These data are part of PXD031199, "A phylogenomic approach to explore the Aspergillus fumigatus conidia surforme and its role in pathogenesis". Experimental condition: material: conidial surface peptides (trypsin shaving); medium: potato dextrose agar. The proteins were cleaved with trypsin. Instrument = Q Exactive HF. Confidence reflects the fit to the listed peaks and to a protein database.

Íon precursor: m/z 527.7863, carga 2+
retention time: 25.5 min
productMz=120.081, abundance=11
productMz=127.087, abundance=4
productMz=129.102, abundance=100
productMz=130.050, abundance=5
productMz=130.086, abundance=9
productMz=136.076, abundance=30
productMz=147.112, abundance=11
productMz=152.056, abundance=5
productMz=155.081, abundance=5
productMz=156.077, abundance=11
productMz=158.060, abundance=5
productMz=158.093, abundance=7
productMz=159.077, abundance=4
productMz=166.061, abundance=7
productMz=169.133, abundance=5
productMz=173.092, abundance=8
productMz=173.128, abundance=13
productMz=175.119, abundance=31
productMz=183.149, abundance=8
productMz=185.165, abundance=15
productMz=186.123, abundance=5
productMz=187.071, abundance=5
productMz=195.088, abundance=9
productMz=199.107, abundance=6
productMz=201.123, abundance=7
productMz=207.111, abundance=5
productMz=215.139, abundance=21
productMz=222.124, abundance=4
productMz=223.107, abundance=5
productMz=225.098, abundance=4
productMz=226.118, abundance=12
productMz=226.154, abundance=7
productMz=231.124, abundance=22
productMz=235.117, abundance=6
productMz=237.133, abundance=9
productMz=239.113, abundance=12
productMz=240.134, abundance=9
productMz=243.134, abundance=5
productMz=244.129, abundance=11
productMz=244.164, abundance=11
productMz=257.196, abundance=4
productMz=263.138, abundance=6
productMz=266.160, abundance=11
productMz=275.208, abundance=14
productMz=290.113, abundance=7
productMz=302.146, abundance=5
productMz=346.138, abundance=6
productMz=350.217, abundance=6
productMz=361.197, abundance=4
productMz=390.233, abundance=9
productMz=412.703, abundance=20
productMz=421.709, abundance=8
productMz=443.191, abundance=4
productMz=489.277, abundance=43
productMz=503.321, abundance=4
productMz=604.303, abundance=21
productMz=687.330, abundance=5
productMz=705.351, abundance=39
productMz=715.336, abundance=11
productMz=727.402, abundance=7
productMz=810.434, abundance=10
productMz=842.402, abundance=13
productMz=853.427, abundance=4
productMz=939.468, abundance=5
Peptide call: LVHTDGIGSR
How sure: 0.50
Lower-ranked matches: IVHTDGIGSR, probability 0.50
Neutral mass: 1053.558 Da
Peak annotations for the leading candidate: y1 = 175.12 | y5 = 489.28 | y6 = 604.30 | y7 = 705.35 | y8 = 842.40 | y8(2+) = 421.71 | b3 = 350.22 | y1-NH3 = 158.09 | y3-NH3 = 302.15 | y8-H2O(2+) = 412.70 | a2 = 185.17